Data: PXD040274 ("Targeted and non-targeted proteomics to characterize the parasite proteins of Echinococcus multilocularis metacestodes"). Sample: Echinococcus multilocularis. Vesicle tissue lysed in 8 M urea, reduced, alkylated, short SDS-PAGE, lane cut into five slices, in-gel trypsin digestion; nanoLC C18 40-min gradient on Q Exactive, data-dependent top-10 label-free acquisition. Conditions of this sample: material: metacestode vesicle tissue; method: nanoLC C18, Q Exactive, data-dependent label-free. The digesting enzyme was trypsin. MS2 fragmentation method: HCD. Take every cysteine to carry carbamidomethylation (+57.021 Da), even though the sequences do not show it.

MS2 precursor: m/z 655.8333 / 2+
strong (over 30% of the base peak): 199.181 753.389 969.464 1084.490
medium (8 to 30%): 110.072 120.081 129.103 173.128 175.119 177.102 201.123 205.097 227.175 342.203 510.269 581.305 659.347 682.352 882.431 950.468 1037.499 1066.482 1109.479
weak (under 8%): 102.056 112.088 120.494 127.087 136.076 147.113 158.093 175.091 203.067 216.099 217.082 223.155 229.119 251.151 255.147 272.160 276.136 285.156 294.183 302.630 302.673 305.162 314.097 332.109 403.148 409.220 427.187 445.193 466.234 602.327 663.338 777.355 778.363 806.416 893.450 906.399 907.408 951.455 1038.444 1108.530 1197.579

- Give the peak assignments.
  y1 +R (175.119), y3 +SF (409.220), y4 +T (510.269), y5 +A (581.305), y6 +T (682.352), y7 +A (753.389), y8 +E (882.431), y9 +S (969.464), y10 +D (1084.490), y11 +I (1197.579), b2 +LI (227.175), b3 +D (342.203), y1-NH3 (158.093), y2-NH3 (305.162), y9-H2O (951.455), y10-H2O (1066.482), a2 (199.181), ID-CO internal (201.123), DS internal (203.067), SE internal (217.082), ID internal (229.119), DSE-H2O internal (314.097), DSE internal (332.109), DSEA internal (403.148), IDSE internal (445.193), immonium E (102.056), immonium R-NH3 (112.088), immonium F (120.081)

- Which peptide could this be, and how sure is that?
  LIDSEATATSFR [99%]
Probably co-isolated: GFASGSFGPTTAGR, charge 2, m/z 656.82; its peaks: b2 (205.097), b3 (276.136), y6 (602.327), y7 (659.347), y8 (806.416), y9 (893.450), y10 (950.468), y11 (1037.499)